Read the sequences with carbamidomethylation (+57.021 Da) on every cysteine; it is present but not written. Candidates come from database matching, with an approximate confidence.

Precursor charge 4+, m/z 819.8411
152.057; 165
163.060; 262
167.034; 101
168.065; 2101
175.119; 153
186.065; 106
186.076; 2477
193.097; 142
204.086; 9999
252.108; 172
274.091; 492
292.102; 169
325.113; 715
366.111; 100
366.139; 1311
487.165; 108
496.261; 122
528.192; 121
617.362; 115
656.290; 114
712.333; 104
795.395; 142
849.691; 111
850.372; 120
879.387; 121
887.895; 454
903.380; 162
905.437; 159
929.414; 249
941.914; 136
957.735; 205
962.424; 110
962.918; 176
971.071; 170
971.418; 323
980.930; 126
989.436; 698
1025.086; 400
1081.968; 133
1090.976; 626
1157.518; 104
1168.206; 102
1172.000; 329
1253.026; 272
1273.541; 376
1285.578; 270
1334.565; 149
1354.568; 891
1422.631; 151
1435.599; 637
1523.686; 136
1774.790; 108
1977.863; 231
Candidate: NHTHGACLVECPSHR carrying about 1502 Da of N-glycan of unsettled composition - strong, 90%
Neutral mass: 3275.335 Da
Identified fragments:
- y1+, 175.12
- y4+, 496.26
- y5+, 656.29
- y9+, 1157.52
- y11+, 1285.58
- y12+, 1422.63
- y13+, 1523.69
- b2+, 252.11
- oxonium HexNAc-2H2O, 168.07
- oxonium HexNAc-H2O, 186.08
- oxonium HexNAc, 204.09
- oxonium HexHexNAc, 366.14
- oxonium Hex2HexNAc, 528.19
- Y0++, 887.90
- Y1++, 989.44
- Y2++, 1090.98
- Y3++, 1172.00
- Y4++, 1253.03
- Y0+, 1774.79
- Y1+, 1977.86

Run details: The protease here was trypsin. Dissociation method: HCD.